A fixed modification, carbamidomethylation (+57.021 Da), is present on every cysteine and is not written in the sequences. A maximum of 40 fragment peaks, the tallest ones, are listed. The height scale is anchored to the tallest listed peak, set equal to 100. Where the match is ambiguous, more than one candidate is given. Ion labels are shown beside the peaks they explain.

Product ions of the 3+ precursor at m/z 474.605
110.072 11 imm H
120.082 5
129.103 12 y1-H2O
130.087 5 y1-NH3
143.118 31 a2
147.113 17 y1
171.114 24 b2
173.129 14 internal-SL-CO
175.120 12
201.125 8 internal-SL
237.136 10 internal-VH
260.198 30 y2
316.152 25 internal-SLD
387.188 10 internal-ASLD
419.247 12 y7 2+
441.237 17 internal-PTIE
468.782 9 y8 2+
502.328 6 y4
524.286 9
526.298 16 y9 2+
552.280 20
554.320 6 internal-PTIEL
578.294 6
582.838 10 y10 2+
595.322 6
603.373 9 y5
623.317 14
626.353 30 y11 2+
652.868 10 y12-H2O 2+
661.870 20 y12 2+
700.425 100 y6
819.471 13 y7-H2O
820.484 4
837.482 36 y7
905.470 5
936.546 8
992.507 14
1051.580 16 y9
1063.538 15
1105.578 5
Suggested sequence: VASLDVHPTIELK
Match confidence: 99%
Modifications: none
Formula: C64H108N16O20
Calculated mass: 1420.7926 Da
Bond coverage: 11 of 12
Organism: Caenorhabditis elegans
Neutral mass: 1420.793 Da

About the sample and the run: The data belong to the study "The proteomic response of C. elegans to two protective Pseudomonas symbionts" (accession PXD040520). Species: Caenorhabditis elegans. Recorded for this sample: material: whole body; genotype: wild type; treatment: Escherichia coli OP50 (control); time: 12 h post L4 (young adult); medium: peptone-free medium plates. The sample was digested using trypsin. Measured on Orbitrap Fusion Lumos (HCD).